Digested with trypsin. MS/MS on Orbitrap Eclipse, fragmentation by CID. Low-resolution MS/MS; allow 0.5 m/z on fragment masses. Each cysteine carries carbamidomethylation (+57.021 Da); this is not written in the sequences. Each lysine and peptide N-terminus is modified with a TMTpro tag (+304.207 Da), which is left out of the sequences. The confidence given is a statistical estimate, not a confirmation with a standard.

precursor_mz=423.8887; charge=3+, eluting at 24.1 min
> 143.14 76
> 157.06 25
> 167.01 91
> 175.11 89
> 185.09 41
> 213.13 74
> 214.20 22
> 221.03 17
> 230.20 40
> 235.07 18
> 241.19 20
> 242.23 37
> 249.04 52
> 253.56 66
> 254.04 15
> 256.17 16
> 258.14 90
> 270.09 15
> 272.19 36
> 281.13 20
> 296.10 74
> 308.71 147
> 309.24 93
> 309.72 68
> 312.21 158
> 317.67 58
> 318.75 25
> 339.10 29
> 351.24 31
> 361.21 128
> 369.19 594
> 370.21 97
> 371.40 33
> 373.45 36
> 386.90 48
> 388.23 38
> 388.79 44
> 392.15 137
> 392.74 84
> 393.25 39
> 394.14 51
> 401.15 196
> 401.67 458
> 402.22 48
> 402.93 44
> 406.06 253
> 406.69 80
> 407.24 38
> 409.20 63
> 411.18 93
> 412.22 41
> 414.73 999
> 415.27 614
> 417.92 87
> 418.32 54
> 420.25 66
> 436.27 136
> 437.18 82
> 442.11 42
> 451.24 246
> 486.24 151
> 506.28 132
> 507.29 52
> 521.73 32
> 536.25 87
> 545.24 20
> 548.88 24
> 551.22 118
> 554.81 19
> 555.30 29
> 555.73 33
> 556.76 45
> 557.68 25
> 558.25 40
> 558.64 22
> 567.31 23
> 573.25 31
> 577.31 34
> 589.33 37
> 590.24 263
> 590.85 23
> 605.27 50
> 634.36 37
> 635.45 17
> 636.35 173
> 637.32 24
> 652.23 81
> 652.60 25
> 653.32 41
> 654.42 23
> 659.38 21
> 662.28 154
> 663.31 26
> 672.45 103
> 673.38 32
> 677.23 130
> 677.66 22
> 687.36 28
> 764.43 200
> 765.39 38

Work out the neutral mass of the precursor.
The m/z less the proton mass (1.00728), all multiplied by 3, is 1268.644 Da.

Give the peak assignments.
y1 +R 175.11
y2 +P 272.19
y3 +P 369.19
y4 +H 506.28
y5 +Q 634.36
b1 +D 420.25
b3 +SE 636.35
b4 +Q 764.43
b5 2+ +H 451.24
a1 392.15
p-H2O 3+ 417.92
y3 M+1 370.21
y5 M+1 635.45
b3 M+1 637.32
b4 M+1 765.39

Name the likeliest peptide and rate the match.
DSEQHPPR
Probability correct: 99%

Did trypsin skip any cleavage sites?
Zero.

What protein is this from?
Uncharacterized protein (KY5_3950, A0A291QBM5), residues 1244 to 1251.

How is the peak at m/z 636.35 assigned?
The identity of the m/z 636.35 peak is b3: the first 3 residues (DSE), charge 1+.